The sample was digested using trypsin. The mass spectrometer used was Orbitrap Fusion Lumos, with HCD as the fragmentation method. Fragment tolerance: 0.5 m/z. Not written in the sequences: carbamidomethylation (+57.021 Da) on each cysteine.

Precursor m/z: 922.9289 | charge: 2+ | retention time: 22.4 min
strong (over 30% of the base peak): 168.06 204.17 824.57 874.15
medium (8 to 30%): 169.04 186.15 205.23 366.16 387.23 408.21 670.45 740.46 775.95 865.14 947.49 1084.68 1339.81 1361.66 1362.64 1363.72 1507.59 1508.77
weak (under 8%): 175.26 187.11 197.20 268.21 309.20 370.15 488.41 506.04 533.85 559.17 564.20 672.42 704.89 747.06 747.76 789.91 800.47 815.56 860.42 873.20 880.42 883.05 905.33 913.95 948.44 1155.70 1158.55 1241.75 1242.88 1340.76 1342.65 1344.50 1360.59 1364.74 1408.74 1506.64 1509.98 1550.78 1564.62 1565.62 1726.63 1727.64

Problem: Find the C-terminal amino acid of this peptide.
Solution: R (arginine).

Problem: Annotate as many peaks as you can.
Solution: 175.26 -> y1, 197.20 -> b2, 268.21 -> b3, 387.23 -> y3, 408.21 -> b5-H3PO4, 488.41 -> y4, 533.85 -> y10-H2O²⁺, 670.45 -> y13²⁺ or b14-H2O²⁺, 672.42 -> b7-H2O, 704.89 -> y14-H3PO4²⁺, 740.46 -> y15-H3PO4²⁺, 775.95 -> y16-H3PO4²⁺, 800.47 -> b9-H3PO4, 824.57 -> y17-H3PO4²⁺, 860.42 -> y8, 874.15 -> precursor-H3PO4²⁺, 880.42 -> b9-H2O, 913.95 -> precursor-H2O²⁺, 947.49 -> y9, 948.44 -> y9 13C, 1084.68 -> y10, 1155.70 -> y11, 1339.81 -> y13, 1340.76 -> y13 13C, 1408.74 -> y14-H3PO4, 1506.64 -> y14, 1550.78 -> y16-H3PO4

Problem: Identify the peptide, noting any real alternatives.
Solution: {"VPAAS(ph)PSAHSISTATPDR": "near certain"}

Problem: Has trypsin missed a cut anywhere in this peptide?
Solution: None.